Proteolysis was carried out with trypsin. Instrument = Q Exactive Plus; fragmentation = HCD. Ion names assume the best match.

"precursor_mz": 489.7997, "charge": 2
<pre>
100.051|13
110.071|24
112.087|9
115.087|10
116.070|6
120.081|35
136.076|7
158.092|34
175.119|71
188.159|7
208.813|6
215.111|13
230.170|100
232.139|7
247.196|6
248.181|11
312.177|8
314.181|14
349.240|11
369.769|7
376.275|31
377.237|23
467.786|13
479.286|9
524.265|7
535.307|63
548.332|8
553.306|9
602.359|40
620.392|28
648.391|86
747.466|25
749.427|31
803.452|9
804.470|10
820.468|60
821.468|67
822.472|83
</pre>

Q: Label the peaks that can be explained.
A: 175.119 y1 +R, 232.139 y2 +G, 602.359 y6, 377.237 b1 +[TMT6plex]-F, 535.307 b3 +TG, 648.391 b4 +I, 747.466 b5 +V, 804.470 b6 +G, 158.092 y1-NH3, 215.111 y2-NH3, 314.181 y3-NH3, 349.240 a1, 620.392 a4, 112.087 R-NH3 immonium, 120.081 F immonium, 230.170 whole tag

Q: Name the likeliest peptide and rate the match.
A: [TMT6plex]-FTGIVGR
Match confidence: very high
Other possibilities: n/a